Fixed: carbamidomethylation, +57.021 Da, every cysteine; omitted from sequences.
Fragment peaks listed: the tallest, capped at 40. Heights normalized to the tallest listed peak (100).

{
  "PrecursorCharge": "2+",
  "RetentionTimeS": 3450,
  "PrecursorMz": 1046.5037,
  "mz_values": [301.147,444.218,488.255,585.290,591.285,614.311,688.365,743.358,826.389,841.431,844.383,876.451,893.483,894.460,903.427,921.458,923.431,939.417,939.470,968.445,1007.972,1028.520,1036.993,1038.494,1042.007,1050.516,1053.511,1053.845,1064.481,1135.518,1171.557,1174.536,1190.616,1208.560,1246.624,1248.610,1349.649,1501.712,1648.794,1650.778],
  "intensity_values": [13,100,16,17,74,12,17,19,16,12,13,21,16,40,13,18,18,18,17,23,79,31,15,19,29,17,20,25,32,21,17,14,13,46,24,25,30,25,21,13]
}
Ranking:
* VIDQESATLADMNIFPGDR [fairly confident]
Modified residues: none
Share of listed intensity explained: 42%
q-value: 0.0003
Neutral mass: 2090.993 Da
Order not fixed by the main ion series: V1-E5, S6-A7, D11-I14, P16-R19
Assignments:
444.218 → y4
591.285 → y5
1064.481 → y9
1135.518 → y10
1248.610 → y11
1349.649 → y12
585.290 → b5
743.358 → b7
1028.520 → b10
1501.712 → b14
1648.794 → b15
826.389 → b8-H2O
939.470 → b9-H2O

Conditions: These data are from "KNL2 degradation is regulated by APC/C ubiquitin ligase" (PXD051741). Source organism: Arabidopsis thaliana. The sample: extract: IgG bead affinity purification, in-gel tryptic digest. Cleaved with trypsin. Acquisition instrument: maXis.